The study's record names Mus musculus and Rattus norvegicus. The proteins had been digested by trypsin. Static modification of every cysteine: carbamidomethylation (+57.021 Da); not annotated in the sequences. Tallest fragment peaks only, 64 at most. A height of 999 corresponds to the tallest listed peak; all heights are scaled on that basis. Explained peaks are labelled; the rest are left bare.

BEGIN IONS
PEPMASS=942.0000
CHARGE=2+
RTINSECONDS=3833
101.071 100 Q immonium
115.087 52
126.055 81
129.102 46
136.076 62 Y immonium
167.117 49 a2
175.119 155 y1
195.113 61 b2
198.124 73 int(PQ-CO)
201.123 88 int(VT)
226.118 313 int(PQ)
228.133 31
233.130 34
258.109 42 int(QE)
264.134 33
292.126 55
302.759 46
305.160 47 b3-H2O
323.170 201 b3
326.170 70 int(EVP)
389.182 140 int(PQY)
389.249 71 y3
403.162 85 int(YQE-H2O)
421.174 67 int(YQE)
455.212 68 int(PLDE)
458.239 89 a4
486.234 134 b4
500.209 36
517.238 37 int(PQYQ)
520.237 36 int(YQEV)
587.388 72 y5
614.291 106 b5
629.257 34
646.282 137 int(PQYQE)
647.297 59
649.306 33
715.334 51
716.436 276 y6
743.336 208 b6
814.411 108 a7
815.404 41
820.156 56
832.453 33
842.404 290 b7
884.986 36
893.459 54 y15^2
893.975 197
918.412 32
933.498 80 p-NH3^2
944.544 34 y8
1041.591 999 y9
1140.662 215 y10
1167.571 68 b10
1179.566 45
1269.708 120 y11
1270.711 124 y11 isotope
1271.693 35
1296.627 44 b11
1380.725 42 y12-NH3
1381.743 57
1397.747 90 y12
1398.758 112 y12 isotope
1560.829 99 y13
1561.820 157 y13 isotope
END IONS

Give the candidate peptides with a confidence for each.
PPQYQEVPLDEVVTLR [0.99]